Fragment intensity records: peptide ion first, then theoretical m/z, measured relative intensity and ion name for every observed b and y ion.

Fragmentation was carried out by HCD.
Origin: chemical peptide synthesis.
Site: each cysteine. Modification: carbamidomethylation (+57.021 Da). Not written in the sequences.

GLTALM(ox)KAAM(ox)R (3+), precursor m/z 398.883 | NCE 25
171.113 19 b2
175.119 3 y1
232.618 1 y4 2+
272.160 4 b3
296.665 2 y5 2+
322.154 2 y2
343.198 1 b4
366.210 1 b7 2+
370.183 11 y6 2+
393.191 5 y3
426.725 31 y7 2+
437.247 1 b9 2+
462.244 30 y8 2+
464.229 11 y4
512.768 100 y9 2+
569.310 1 y10 2+
592.324 8 y5
739.359 3 y6
852.443 1 y7

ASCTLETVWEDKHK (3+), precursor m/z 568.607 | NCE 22
147.113 4 y1
159.076 22 b2
206.637 1 y3 2+
264.150 1 y4 2+
284.172 4 y2
319.107 3 b3
412.267 1 y3
420.155 1 b4
421.711 4 y6 2+
521.769 3 y8 2+
527.294 1 y4
533.239 2 b5
586.291 13 y9 2+
642.833 21 y10 2+
656.336 3 y5
693.357 60 y11 2+
773.372 100 y12 2+
779.354 1 b13 2+
816.888 24 y13 2+
842.416 6 y6
1042.532 1 y8

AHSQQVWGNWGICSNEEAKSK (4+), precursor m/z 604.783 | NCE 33
147.113 33 y1
209.103 41 b2
212.601 9 b4 2+
234.145 39 y2
276.630 15 b5 2+
296.135 12 b3
362.240 7 y3
424.194 25 b4
433.277 22 y4
526.737 26 y9 2+
527.244 14 y14 3+
552.253 100 b5
562.320 19 y5
611.790 36 y11 2+
651.321 69 b6
691.362 12 y6
704.830 28 y12 2+
761.851 5 y13 2+
782.362 10 y20 3+
790.362 20 y14 2+
883.402 24 y15 2+
892.437 37 y8
1052.468 56 y9
1222.573 30 y11

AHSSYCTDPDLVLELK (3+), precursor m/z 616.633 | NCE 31
147.113 14 y1
209.103 31 b2
260.197 30 y2
273.619 2 b5 2+
296.135 15 b3
353.634 5 b6 2+
383.167 14 b4
389.239 13 y3
404.158 2 b7 2+
463.781 60 y8 2+
502.324 37 y4
521.295 1 y9 2+
546.231 41 b5
601.392 33 y5
624.253 3 b11 2+
706.261 25 b6
714.476 32 y6
807.309 5 b7
829.503 32 y7
922.336 35 b8
926.556 100 y8
1041.583 8 y9
1134.416 9 b10
1142.630 6 y10
1247.500 3 b11

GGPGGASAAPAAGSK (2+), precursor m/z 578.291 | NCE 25
147.113 3 y1
212.103 5 b3
269.124 11 b4
291.166 5 y3
326.146 15 b5
397.183 36 b6
484.215 6 b7
521.270 100 y13 2+
530.293 19 y6
549.781 6 y14 2+
555.252 10 b8
601.330 18 y7
626.289 9 b9
672.367 15 y8
759.400 56 y9
794.379 4 b11
830.437 19 y10
887.458 19 y11
944.480 10 y12

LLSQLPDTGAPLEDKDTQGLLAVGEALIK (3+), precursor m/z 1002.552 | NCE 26
147.113 6 y1
227.175 21 b2
260.197 3 y2
314.207 4 b3
442.266 27 b4
444.318 5 y4
555.350 20 b5
630.382 11 y6
800.488 8 y8
996.536 26 b10
1005.560 19 y19 2+
1041.078 5 y20 2+
1069.589 12 y21 2+
1120.113 5 y22 2+
1177.626 5 y23 2+
1217.147 6 b24 2+
1226.152 100 y24 2+
1282.695 15 y25 2+
1390.240 9 y27 2+

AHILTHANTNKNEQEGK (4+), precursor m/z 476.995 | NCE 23
147.113 7 y1
204.134 20 y2
209.103 60 b2
322.187 10 b3
337.193 22 b6 2+
352.664 5 y6 2+
372.711 9 b7 2+
411.534 4 y11 3+
429.733 5 b8 2+
439.234 4 b12 3+
457.220 13 y12 3+
482.248 4 b13 3+
490.903 12 y13 3+
528.597 26 y14 3+
536.319 7 b5
537.278 4 b10 2+
566.292 100 y15 3+
567.948 24 b15 3+
581.278 15 y10 2+
586.955 8 b16 3+
590.278 8 y5
601.325 8 b11 2+
611.978 7 y16 3+
616.797 35 y11 2+
685.326 5 y12 2+
704.321 11 y6
735.850 12 y13 2+
792.392 4 y14 2+

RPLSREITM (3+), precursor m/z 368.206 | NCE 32
150.058 90 y1
251.106 8 y2
254.161 15 b2
305.693 31 b5 2+
367.245 8 b3
370.214 100 b6 2+
426.756 22 b7 2+
454.277 14 b4
477.280 7 b8 2+

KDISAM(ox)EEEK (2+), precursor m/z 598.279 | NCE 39
147.113 100 y1
244.129 82 b2
258.145 82 b5 2+
276.155 75 y2
357.213 41 b3
405.198 32 y3
515.282 18 b5
534.232 61 y9 2+
534.241 61 y4
681.276 16 y5
752.313 35 y6
791.360 13 b7
839.345 84 y7
952.429 43 y8
1049.446 13 b9
1067.456 58 y9

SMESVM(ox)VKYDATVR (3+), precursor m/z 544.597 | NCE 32
175.119 17 y1
219.080 27 b2
348.122 2 b3
375.235 4 y3
426.732 15 y7 2+
446.272 33 y4
476.267 8 y8 2+
549.784 30 y9 2+
561.299 35 y5
599.318 16 y10 2+
642.834 51 y11 2+
707.356 100 y12 2+
724.362 85 y6
772.876 8 y13 2+
852.457 66 y7
951.526 34 y8
1098.561 6 y9

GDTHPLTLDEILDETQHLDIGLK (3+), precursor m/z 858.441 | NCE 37
147.113 100 y1
260.197 21 y2
317.218 55 y3
398.240 9 y7 2+
411.162 82 b4
430.302 67 y4
508.215 7 b5
545.329 50 y5
621.299 10 b6
658.413 39 y6
691.370 8 y12 2+
722.347 12 b7
795.472 55 y7
835.431 10 b8
950.458 58 b9
1024.579 21 y9
1079.500 85 b10
1153.621 8 y10
1192.584 22 b11
1268.648 29 y11
1381.732 22 y12

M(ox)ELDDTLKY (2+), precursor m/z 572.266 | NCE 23
182.081 48 y1
277.085 70 b2
310.176 55 y2
390.169 43 b3
423.260 10 y3
434.227 3 y7 2+
481.729 15 b8 2+
505.196 12 b4
524.308 20 y4
620.223 17 b5
639.335 17 y5
721.271 19 b6
754.362 76 y6
834.355 45 b7
867.446 100 y7
962.450 14 b8
996.488 18 y8

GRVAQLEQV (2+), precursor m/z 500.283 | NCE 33
118.086 15 y1
214.130 5 b2
246.145 15 y2
256.651 8 b5 2+
313.193 10 b6 2+
313.198 10 b3
375.187 1 y3
377.714 3 b7 2+
384.235 13 b4
441.743 1 b8 2+
488.271 1 y4
512.294 77 b5
625.378 72 b6
754.421 100 b7
786.436 1 y7
882.479 19 b8

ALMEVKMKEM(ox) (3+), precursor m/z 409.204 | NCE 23
166.053 2 y1
185.128 8 b2
295.096 1 y2
316.169 1 b3
341.667 1 y5 2+
391.201 6 y6 2+
423.191 1 y3
445.212 1 b4
455.722 4 y7 2+
521.242 100 y8 2+
554.231 4 y4
577.785 28 y9 2+
682.326 4 y5
781.395 4 y6
910.437 2 y7